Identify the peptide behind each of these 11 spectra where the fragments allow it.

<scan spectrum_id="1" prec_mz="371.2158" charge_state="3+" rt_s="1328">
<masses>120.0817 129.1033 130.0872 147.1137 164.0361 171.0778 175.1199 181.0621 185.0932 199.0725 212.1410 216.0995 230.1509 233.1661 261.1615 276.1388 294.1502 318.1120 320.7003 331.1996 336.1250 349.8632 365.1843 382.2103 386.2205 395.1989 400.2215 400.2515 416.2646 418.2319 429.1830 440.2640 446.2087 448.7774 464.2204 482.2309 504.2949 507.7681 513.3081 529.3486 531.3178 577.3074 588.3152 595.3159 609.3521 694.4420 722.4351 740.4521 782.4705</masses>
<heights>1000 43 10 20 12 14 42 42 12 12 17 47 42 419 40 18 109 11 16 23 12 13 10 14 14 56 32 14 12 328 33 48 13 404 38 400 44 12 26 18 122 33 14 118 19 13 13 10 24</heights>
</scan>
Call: SQPNRLQIR
Est. probability: 0.98
Lower-ranked matches: nothing close
Elemental formula: C46H82N18O14 | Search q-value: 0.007
Annotation:
175.1199  y1
199.0725  b2-NH3
216.0995  b2
400.2515  y6^2+
416.2646  y3
440.2640  y7-NH3^2+
448.7774  y7^2+
504.2949  y8-NH3^2+
529.3486  y4
782.4705  y6-NH3

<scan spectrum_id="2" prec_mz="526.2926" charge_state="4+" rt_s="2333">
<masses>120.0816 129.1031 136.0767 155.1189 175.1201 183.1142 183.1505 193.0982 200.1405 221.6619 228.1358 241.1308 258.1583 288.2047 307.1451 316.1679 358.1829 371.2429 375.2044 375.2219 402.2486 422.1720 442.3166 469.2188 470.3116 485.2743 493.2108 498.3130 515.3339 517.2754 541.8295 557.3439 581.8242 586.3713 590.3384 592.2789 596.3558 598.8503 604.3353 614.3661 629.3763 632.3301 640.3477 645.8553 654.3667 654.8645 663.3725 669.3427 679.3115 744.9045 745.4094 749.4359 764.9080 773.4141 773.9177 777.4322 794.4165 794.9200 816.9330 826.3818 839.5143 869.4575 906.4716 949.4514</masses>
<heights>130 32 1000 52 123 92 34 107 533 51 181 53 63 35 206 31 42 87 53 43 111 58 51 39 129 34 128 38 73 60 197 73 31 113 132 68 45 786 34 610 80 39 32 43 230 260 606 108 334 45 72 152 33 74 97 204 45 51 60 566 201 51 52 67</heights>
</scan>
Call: TRLVSGYENSRPININLR
Est. probability: 0.99
Lower-ranked matches: nothing close
Elemental formula: C90H152N30O28 | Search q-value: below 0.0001
Annotation:
136.0767  imm(Y)
175.1201  y1
200.1405  IN-CO internal
228.1358  IN internal
241.1308  b2-NH3
258.1583  b2
288.2047  y2
358.1829  NSR internal
371.2429  b3
402.2486  y3
442.3166  a4
470.3116  b4
498.3130  y8^2+
515.3339  y4
541.8295  y9^2+
557.3439  b5
586.3713  a6
590.3384  y10-NH3^2+
596.3558  b6-H2O
598.8503  y10^2+
614.3661  b6
629.3763  y5
632.3301  b11^2+
654.3667  y11-H2O^2+
654.8645  y11-NH3^2+
663.3725  y11^2+
744.9045  y12^2+
745.4094  y12^2+ 13C
749.4359  a7
764.9080  y13-NH3^2+
773.4141  y13^2+
773.9177  y13^2+ 13C
777.4322  b7
794.4165  b14^2+
794.9200  b14^2+ 13C
816.9330  y14^2+
839.5143  y7
906.4716  b8

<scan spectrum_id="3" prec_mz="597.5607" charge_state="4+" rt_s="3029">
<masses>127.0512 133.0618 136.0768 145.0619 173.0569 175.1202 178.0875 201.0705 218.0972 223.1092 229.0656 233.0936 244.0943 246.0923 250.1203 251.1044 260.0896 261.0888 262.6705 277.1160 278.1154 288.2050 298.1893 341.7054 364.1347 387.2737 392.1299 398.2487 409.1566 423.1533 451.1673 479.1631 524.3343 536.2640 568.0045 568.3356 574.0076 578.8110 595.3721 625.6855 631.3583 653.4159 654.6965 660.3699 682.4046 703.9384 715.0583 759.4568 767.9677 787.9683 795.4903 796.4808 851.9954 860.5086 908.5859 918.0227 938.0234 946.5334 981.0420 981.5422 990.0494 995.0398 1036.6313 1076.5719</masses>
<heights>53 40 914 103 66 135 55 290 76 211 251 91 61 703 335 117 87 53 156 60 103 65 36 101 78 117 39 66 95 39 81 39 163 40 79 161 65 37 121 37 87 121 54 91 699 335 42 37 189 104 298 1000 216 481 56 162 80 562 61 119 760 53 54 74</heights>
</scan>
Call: MNYSGDQGQTIRQLISAHVLR
Est. probability: 0.99
Lower-ranked matches: nothing close
Elemental formula: C101H167N33O32S | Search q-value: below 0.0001
Annotation:
127.0512  SG-H2O internal
136.0768  imm(Y)
145.0619  SG internal
173.0569  GD internal
175.1202  y1
218.0972  a2
223.1092  YS-CO internal
229.0656  b2-NH3
233.0936  YS-H2O internal
244.0943  DQ internal
246.0923  b2
250.1203  NY-CO internal
251.1044  YS internal
260.0896  SGD internal
262.6705  y4^2+
278.1154  NY internal
288.2050  y2
298.1893  y5^2+
341.7054  y6^2+
387.2737  y3
392.1299  b3-NH3
398.2487  y7^2+
409.1566  b3
423.1533  YSGD internal
479.1631  b4-NH3
524.3343  y4
574.0076  y15^3+
595.3721  y5
631.3583  y17^3+
653.4159  y11^2+
660.3699  y18^3+
682.4046  y6
703.9384  y12^2+
759.4568  y13-NH3^2+
767.9677  y13^2+
787.9683  y14-NH3^2+
795.4903  y7
796.4808  y14^2+
851.9954  y15-NH3^2+
860.5086  y15^2+
918.0227  y16^2+
938.0234  y17-NH3^2+
946.5334  y17^2+
981.0420  y18-H2O^2+
981.5422  y18-NH3^2+
990.0494  y18^2+
1036.6313  y9

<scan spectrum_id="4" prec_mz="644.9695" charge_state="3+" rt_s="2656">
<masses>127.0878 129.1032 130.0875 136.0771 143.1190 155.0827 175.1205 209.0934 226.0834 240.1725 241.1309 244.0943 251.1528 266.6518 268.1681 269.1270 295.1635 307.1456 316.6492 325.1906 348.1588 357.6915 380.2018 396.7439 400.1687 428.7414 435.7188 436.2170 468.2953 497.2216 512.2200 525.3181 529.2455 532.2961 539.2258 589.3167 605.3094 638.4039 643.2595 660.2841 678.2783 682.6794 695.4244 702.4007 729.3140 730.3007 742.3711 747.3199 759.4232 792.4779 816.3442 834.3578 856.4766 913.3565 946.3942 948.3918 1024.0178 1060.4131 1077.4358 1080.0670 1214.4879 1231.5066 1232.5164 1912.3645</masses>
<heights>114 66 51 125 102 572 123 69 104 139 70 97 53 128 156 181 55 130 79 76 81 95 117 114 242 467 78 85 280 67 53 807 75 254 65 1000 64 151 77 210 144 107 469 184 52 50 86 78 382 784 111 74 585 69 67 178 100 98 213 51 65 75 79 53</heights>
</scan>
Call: MPGNPYSSNEPGIGPLM(+15.99)R
Est. probability: 0.95
Lower-ranked matches: nothing close
Elemental formula: C82H129N23O27S2 | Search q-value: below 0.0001
Annotation:
127.0878  PG-CO internal
136.0771  imm(Y)
155.0827  PG internal
175.1205  y1
226.0834  NE-H2O internal
244.0943  NE internal
266.6518  y4^2+
268.1681  PGI internal
269.1270  PGN internal
295.1635  y5^2+
325.1906  PGIG internal
348.1588  PYS internal
396.7439  y8-CH4SO^2+
400.1687  b4
428.7414  y8^2+
468.2953  y4-CH4SO
497.2216  b5
525.3181  y5-CH4SO
529.2455  PGNPY internal
532.2961  y4
589.3167  y5
638.4039  y6-CH4SO
643.2595  b6-NH3
660.2841  b6
678.2783  PYSSNE internal
695.4244  y7-CH4SO
702.4007  y6
729.3140  b7-H2O
730.3007  b7-NH3
747.3199  b7
759.4232  y7
792.4779  y8-CH4SO
816.3442  b8-H2O
834.3578  b8
856.4766  y8
948.3918  b9
1060.4131  b10-NH3
1077.4358  b10
1214.4879  b12-NH3
1231.5066  b12
1232.5164  b12 13C

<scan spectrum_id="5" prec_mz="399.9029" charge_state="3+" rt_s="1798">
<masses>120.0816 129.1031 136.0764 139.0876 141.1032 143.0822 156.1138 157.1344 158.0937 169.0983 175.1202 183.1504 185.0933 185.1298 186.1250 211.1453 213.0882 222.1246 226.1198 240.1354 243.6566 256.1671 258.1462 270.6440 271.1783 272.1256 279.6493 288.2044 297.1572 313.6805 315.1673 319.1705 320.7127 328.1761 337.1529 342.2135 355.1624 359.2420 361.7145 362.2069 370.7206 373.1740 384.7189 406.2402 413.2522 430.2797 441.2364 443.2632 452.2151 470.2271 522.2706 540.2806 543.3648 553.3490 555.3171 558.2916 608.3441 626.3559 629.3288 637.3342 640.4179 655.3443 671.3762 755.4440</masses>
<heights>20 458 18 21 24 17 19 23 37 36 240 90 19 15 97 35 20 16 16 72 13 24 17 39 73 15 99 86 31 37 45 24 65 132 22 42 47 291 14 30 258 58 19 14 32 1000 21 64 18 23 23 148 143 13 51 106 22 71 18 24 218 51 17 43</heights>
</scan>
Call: GKEKDPLAALR
Est. probability: 0.99
Lower-ranked matches: nothing close
Elemental formula: C52H92N16O16 | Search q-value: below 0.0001
Annotation:
143.0822  AA internal
157.1344  LA-CO internal
158.0937  y1-NH3
169.0983  b2-NH3
175.1202  y1
183.1504  PL-CO internal
185.0933  DP-CO internal
185.1298  LA internal
186.1250  b2
211.1453  PL internal
213.0882  DP internal
240.1354  KE-H2O internal
256.1671  LAA internal
258.1462  KE internal
270.6440  b5-H2O^2+
271.1783  y2-NH3
279.6493  b5^2+
288.2044  y2
297.1572  b3-H2O
315.1673  b3
319.1705  b6-H2O^2+
320.7127  y6^2+
328.1761  b6^2+
342.2135  y3-NH3
355.1624  EKD-H2O internal
359.2420  y3
373.1740  EKD internal
384.7189  b7^2+
413.2522  y4-NH3
430.2797  y4
443.2632  b4
470.2271  EKDP internal
540.2806  b5-H2O
543.3648  y5
558.2916  b5
637.3342  b6-H2O
640.4179  y6
655.3443  b6
755.4440  y7

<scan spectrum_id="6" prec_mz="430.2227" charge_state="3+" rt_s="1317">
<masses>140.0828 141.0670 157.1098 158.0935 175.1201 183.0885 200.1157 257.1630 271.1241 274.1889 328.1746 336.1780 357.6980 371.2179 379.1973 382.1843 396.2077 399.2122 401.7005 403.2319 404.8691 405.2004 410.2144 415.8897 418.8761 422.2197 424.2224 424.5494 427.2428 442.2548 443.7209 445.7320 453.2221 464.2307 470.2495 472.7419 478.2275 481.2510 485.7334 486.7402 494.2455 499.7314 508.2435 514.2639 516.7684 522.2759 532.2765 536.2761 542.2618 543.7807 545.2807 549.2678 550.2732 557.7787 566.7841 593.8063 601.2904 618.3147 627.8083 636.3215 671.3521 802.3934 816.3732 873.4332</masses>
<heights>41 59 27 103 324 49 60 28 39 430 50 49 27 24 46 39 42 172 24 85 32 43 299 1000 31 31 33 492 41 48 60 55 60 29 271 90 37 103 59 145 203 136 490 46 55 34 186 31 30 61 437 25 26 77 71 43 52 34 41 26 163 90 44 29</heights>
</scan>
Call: FAALEQPEVER
Est. probability: 0.75
Lower-ranked matches: FAALEQPEEVR 0.10
The peaks leave doubt about the order of one residue pair.
Annotation (best match):
157.1098  y1-H2O
158.0935  y1-NH3
175.1201  y1
379.1973  y6^2+
403.2319  b4
424.2224  precursor-H2O^3+
424.5494  precursor-NH3^3+
443.7209  y7^2+
514.2639  b5-H2O
532.2765  b5

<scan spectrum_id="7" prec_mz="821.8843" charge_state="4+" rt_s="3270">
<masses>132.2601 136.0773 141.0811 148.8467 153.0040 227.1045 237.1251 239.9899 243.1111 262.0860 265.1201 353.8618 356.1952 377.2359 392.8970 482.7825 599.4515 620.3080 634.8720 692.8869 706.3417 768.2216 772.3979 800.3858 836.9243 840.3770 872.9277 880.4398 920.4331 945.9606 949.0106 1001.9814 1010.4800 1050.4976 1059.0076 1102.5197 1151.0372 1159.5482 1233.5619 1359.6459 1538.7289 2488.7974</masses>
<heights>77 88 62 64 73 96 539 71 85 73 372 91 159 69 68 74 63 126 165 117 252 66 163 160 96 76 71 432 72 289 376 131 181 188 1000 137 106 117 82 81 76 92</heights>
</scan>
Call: TYINQLSM(+15.99)NSPEMSEC(+57.02)DILHTLRWSSR
Est. probability: 0.90
Lower-ranked matches: nothing close
Elemental formula: C138H218N40O47S3 | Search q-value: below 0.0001
Annotation:
136.0773  imm(Y)
227.1045  PE internal
237.1251  a2
243.1111  NQ internal
262.0860  M(+15.99)N internal
265.1201  b2
356.1952  INQ internal
620.3080  b5
634.8720  y10^2+
706.3417  y17^3+
772.3979  y12^2+
836.9243  y13^2+
880.4398  y14^2+
945.9606  y15^2+
1010.4800  y16^2+
1050.4976  y17-NH3^2+
1059.0076  y17^2+
1102.5197  y18^2+
1151.0372  y19-NH3^2+
1159.5482  y19^2+

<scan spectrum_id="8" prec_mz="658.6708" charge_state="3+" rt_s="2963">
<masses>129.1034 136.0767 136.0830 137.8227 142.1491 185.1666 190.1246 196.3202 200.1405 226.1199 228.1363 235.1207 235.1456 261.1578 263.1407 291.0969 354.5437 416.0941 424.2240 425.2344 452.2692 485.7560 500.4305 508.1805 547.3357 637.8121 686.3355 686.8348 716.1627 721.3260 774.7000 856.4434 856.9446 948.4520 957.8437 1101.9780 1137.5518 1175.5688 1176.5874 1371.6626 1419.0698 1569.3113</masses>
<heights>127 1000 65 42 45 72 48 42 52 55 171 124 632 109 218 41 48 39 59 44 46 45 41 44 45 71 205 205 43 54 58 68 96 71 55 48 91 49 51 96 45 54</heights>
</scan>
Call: YVINLPHEEIDNLYNK
Est. probability: 0.90
Lower-ranked matches: nothing close
Elemental formula: C90H136N22O28 | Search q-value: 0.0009
Annotation:
129.1034  y1-H2O
136.0767  imm(Y)
200.1405  IN-CO internal
228.1363  IN internal
235.1207  PH internal
235.1456  a2
261.1578  y2
263.1407  b2
424.2240  y3
637.8121  y10^2+
686.3355  y11^2+
686.8348  y11^2+ 13C
721.3260  PHEEID internal
856.4434  y14^2+
856.9446  y14^2+ 13C
1137.5518  y9
1371.6626  y11

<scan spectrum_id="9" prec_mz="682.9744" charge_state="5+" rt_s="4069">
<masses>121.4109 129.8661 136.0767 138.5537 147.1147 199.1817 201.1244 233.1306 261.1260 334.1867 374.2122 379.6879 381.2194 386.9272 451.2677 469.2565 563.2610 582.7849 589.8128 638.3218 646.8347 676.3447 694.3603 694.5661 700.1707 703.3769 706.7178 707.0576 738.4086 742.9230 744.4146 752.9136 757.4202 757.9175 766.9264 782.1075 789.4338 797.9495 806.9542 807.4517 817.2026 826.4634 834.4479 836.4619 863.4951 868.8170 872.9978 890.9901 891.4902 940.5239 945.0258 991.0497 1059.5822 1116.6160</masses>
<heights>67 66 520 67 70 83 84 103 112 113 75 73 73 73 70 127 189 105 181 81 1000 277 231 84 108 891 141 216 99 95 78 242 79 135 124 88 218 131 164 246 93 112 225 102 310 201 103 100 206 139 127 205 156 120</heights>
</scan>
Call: ESNIHLIPYIIHTVLYVLNTTRATSREEK
Est. probability: 0.99
Lower-ranked matches: nothing close
Elemental formula: C153H248N42O46 | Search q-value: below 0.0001
Annotation:
136.0767  imm(Y)
147.1147  y1
201.1244  TV internal
233.1306  PY-CO internal
261.1260  PY internal
374.2122  IPY internal
451.2677  IHTV internal
469.2565  y12^3+
563.2610  b5-H2O
589.8128  y10^2+
638.3218  y11-NH3^2+
646.8347  y11^2+
676.3447  b6-H2O
694.3603  b6
703.3769  y12^2+
706.7178  y18^3+
707.0576  y18^3+ 13C
744.4146  y19^3+
752.9136  y13^2+
757.4202  b13-H2O^2+
757.9175  b13-NH3^2+
782.1075  y20^3+
789.4338  b7-H2O
806.9542  b14-H2O^2+
807.4517  b7
834.4479  y14^2+
836.4619  y21^3+
863.4951  b15-H2O^2+
868.8170  y22^3+
890.9901  y15^2+
891.4902  y15^2+ 13C
940.5239  y16^2+
945.0258  b16-H2O^2+
991.0497  y17^2+
1059.5822  y18^2+

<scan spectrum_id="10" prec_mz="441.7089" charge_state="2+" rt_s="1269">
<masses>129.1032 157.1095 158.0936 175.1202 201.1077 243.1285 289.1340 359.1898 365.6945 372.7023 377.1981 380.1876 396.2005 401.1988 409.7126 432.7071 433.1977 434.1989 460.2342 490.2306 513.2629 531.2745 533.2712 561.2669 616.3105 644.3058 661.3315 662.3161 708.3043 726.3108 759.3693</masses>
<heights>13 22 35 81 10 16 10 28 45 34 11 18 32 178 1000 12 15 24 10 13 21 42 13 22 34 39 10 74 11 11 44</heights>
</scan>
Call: RMAMAM(+15.99)R
Est. probability: 0.60
Lower-ranked matches: RMAM(+15.99)AMR 0.20; RM(+15.99)AMAMR 0.05
The site of the modification is ambiguous.
Annotation (best match):
157.1095  y1-H2O
158.0936  y1-NH3
175.1202  y1
359.1898  b3
409.7126  precursor-CH4SO^2+
432.7071  precursor-H2O^2+
433.1977  precursor-NH3^2+
460.2342  y4-CH4SO
490.2306  b4
531.2745  y5-CH4SO
533.2712  a5
561.2669  b5
644.3058  b6-CH4SO
662.3161  y6-CH4SO
708.3043  b6
726.3108  y6

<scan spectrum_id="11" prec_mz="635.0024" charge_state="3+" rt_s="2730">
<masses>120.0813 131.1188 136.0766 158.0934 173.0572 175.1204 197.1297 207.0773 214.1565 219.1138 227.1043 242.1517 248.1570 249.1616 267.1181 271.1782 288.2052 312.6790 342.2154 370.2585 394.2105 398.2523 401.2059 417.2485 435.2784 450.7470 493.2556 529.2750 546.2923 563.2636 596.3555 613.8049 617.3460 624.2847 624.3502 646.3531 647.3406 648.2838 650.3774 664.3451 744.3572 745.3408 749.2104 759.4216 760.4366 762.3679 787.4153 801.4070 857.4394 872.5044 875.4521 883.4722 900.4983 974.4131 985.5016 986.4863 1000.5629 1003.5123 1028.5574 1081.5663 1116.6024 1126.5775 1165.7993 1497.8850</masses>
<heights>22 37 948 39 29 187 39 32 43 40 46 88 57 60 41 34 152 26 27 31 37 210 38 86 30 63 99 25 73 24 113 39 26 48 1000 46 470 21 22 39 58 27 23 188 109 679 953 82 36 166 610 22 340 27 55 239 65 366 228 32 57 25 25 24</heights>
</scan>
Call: RAVAPEYLQIDTEELR
Est. probability: 0.99
Lower-ranked matches: nothing close
Elemental formula: C83H135N23O28 | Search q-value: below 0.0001
Annotation:
136.0766  imm(Y)
158.0934  y1-NH3
175.1204  y1
214.1565  LQ-CO internal
227.1043  PE internal
242.1517  LQ internal
248.1570  b5^2+
271.1782  y2-NH3
288.2052  y2
312.6790  b6^2+
370.2585  a4
394.2105  b7^2+
398.2523  b4
417.2485  y3
493.2556  y8-H2O^2+
546.2923  y4
596.3555  a6
624.3502  b6
647.3406  y5
744.3572  y6-H2O
745.3408  y6-NH3
759.4216  a7
762.3679  y6
787.4153  b7
857.4394  y7-H2O
872.5044  a8
875.4521  y7
883.4722  b8-NH3
900.4983  b8
985.5016  y8-H2O
986.4863  y8-NH3
1000.5629  a9
1003.5123  y8
1028.5574  b9
1116.6024  y9

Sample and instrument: Cleavage enzyme: trypsin. Fragment spectra were generated by HCD and measured on Orbitrap Exploris 480.